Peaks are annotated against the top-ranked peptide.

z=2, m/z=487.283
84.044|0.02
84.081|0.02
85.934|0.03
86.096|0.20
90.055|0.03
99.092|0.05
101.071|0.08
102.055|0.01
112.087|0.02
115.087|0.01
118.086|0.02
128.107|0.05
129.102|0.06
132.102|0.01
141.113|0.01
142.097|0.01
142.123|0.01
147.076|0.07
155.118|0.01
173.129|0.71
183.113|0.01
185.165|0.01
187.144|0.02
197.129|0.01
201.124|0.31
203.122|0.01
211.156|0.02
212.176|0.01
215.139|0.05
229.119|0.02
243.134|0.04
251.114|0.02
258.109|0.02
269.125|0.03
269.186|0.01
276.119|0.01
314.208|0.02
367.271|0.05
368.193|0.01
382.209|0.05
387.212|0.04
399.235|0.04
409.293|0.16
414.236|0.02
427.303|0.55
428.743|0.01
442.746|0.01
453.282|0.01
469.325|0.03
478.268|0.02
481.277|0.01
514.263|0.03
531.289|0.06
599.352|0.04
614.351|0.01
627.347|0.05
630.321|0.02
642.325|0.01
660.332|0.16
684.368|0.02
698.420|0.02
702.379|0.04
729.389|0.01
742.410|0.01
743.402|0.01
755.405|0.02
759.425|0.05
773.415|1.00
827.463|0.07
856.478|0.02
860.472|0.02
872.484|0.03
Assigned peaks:
118.086  y1
759.425  y7
860.472  y8
215.139  b2
614.351  b6
856.478  b8
428.743  b8^2
229.119  y2-18
197.129  b2-18
187.144  a2
84.044  E-18 immonium
84.081  K-17 immonium
86.096  L/I immonium
102.055  E immonium
Hits: {"ITAAKEIEV": "highly likely"}
Modifications: none
Formula: C43H76N10O15
Monoisotopic mass: 972.5492 Da
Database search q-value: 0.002
Protein match: Small ribosomal subunit protein eS7 (RPS7, P62081)
Species: Homo sapiens
Probable second peptide in the scan: TVLERVEGA, 2+, precursor 487.27. Ions: y1 90.055, y2 147.076, b2 201.124, y3 276.119, b3 314.208, y5 531.289, b5 599.352, y6 660.332, b6 698.420, y7 773.415, b7 827.463, y8 872.484

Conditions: Sample: Homo sapiens. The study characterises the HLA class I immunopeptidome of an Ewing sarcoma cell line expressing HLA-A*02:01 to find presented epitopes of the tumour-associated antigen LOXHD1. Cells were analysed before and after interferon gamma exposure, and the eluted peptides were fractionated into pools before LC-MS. Was there a digestion step? No, the peptides were measured without protease treatment. Instrument: Orbitrap Fusion; fragmentation: HCD.